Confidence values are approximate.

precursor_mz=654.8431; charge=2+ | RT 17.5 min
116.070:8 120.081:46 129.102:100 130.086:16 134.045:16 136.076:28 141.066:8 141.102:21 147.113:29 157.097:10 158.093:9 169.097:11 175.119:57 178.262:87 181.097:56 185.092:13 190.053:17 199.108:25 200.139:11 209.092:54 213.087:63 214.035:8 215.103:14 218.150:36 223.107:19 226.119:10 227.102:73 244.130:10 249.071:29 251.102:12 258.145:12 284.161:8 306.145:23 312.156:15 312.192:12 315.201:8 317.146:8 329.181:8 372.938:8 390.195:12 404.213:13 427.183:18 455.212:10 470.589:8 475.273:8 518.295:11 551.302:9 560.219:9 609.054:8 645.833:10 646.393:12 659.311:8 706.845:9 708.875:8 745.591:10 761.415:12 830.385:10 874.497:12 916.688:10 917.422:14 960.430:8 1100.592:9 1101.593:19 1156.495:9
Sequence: (-17.03)-QPPEIDKKNEK (almost certain)
Mods: cyclisation to pyroglutamate on the N-terminus
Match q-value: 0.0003
Protein's organism: Homo sapiens
Peak annotations: {"y1": 147.11, "y3": 390.20, "y4": 518.30, "y5": 646.39, "y6": 761.42, "y7": 874.50, "y9": 1100.59, "b2": 209.09, "b3": 306.15, "y1-H2O": 129.10, "y1-NH3": 130.09, "y2-H2O": 258.15, "a2": 181.10, "precursor-H2O(2+)": 645.83, "internal PEID": 455.21}

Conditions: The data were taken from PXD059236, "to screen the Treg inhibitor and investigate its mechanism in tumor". The sample was sourced from Homo sapiens. Sample conditions: strain: HEK293T expressing RUNX1-Clu-Myc; genotype: overexpression of RUNX1-Clu-Myc; treatment: MG132 then Lanatoside C; dose: MG132 5 µM; time: MG132 1 h, then Lanatoside C 6 h. For digestion, trypsin was used. Spectra were recorded on Orbitrap Fusion Lumos using HCD fragmentation.